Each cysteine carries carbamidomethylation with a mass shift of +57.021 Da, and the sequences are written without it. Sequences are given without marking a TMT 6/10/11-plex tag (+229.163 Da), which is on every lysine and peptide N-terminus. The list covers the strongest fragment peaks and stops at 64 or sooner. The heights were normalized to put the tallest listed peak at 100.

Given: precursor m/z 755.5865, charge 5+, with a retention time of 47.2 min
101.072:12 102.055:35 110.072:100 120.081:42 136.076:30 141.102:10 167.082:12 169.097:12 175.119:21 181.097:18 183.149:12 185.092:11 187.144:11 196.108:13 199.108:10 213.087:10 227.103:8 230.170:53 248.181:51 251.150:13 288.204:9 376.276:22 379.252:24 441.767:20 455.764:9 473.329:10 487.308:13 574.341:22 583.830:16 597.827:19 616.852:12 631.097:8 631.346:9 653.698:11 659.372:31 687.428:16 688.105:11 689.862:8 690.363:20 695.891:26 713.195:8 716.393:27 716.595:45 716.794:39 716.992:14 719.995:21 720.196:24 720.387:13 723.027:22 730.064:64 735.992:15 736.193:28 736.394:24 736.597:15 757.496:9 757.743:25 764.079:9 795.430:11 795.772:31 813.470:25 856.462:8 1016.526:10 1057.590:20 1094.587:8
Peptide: SGISLGS[Phospho]PFHLT[Phospho]PDQEEKPFTSNKGPR 85%; or another sequence or form 15%
Mods: phosphorylation on S7 and phosphorylation on T12; Calculated mass: 3772.8835 Da; Backbone bonds with an ion: 7 of 26; From protein: Adenomatous polyposis coli protein (Apc, Q61315); Neutral mass: 3772.896 Da
Identified fragments: y1 175.119; y9++ 616.852; y13+++ 659.372; y15++ 1094.587; y15+++ 730.064; b3 487.308; b4 574.341; b5 687.428; b7-H3PO4 813.470; b9-H3PO4 1057.590; b10-H3PO4++ 597.827; parent-H3PO4^5 735.992; imm(Q) 101.072; imm(E) 102.055; imm(H) 110.072; imm(F) 120.081; intact tag 230.170; parent-H3PO4^5 isotope 736.193; parent-H3PO4^5 2nd isotope 736.394; parent-H3PO4^5 3rd isotope 736.597

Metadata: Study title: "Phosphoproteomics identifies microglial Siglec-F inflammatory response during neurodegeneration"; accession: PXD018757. organism=Mus musculus. Sample conditions: method: TMT labelled, phosphopeptide enrichment, LC-MS/MS. Peptides were produced with trypsin as the protease. Fragmentation by HCD.